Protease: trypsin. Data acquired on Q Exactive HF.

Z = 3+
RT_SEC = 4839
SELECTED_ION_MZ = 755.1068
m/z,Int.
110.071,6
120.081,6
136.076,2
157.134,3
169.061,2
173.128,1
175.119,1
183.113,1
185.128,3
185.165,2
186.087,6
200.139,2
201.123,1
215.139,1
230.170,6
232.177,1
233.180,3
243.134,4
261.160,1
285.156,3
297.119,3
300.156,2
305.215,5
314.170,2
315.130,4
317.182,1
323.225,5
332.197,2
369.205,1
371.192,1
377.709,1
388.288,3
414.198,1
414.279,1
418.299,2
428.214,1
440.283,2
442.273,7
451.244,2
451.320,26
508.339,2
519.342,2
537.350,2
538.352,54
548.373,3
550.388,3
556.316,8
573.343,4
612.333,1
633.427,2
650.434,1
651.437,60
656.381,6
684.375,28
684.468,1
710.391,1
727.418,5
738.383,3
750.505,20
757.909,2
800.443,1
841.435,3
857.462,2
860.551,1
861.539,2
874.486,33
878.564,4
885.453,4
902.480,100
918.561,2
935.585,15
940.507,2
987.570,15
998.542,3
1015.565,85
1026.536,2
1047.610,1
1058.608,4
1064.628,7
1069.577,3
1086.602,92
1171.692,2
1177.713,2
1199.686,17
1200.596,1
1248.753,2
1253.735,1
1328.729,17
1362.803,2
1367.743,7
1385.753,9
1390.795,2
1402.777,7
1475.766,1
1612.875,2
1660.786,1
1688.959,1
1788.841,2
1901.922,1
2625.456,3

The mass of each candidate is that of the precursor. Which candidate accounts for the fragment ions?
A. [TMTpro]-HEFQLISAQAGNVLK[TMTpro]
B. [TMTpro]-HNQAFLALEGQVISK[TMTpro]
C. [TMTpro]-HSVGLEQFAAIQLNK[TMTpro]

B, i.e. [TMTpro]-HNQAFLALEGQVISK[TMTpro]. Matching the b and y ions to the spectrum gives 2 for A, 19 for B and 2 for C.

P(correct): 0.99
Assignments: 451.320: y1+, 538.352: y2+, 651.437: y3+, 750.505: y4+, 878.564: y5+, 935.585: y6+, 1064.628: y7+, 1177.713: y8+, 1248.753: y9+, 442.273: b1+, 556.316: b2+, 684.375: b3+, 902.480: b5+, 1015.565: b6+, 1086.602: b7+, 1199.686: b8+, 1328.729: b9+, 1385.753: b10+, 1612.875: b12+, 633.427: y3-H2O+, 860.551: y5-H2O+, 861.539: y5-NH3+, 918.561: y6-NH3+, 1047.610: y7-NH3+, 738.383: b4-NH3+, 369.205: b4-H2O++, 885.453: b5-NH3+, 998.542: b6-NH3+, 1069.577: b7-NH3+, 1367.743: b10-H2O+, 414.279: a1+, 656.381: a3+, 874.486: a5+, 987.570: a6+, 1058.608: a7+, 1171.692: a8+, 157.134: int LA-CO, 173.128: int IS-CO, 183.113: int IS-H2O, 185.128: int LA, 186.087: int GQ, 201.123: int IS, 215.139: int LE-CO, 243.134: int LE, 261.160: int FL, 285.156: int GQV, 297.119: int EGQ-H2O, 300.156: int LEG, 314.170: int ALE, 315.130: int EGQ, 332.197: int AFL, 371.192: int ALEG, 414.198: int EGQV, 428.214: int LEGQ, 110.071: Imm-H, 120.081: Imm-F, 305.215: intact tag